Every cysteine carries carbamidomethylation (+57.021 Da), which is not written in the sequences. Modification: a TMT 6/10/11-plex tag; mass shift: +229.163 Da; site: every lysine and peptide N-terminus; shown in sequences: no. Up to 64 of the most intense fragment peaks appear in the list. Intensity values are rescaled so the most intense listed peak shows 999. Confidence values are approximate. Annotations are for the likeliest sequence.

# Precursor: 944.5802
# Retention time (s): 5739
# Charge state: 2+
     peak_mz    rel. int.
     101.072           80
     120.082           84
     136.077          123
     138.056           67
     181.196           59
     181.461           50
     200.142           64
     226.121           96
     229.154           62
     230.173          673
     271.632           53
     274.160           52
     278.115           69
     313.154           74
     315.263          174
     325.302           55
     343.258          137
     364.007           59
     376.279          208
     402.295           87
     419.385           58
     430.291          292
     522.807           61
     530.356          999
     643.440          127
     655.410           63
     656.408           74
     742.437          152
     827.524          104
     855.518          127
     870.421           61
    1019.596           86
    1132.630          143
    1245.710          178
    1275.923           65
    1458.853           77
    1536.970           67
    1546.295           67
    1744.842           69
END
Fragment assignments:
530.356  y3
230.173  intact tag
430.291  b2
376.279  y1
1245.710  b9
315.263  a1
742.437  b5
1132.630  b8
343.258  b1
643.440  y4
855.518  b6
136.077  imm. Y
827.524  a6
226.121  int PQ
402.295  a2
101.072  imm. Q
313.154  int SPQ
278.115  int YN
655.410  b4
Top candidate: LSPQSIYNLLPGK (confidence 99%)
Modified residues: only the fixed ones; Molecular formula: C82[13C]8H148N18[15N]2O23; Calculated mass: 1887.1235 Da; Error: +11.8 ppm; From protein: Pregnancy zone protein (Pzp, Q61838)

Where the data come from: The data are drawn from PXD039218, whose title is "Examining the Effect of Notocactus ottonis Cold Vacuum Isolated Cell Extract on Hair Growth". Enzymatic digestion was performed using trypsin. MS/MS on Q Exactive, fragmentation by HCD.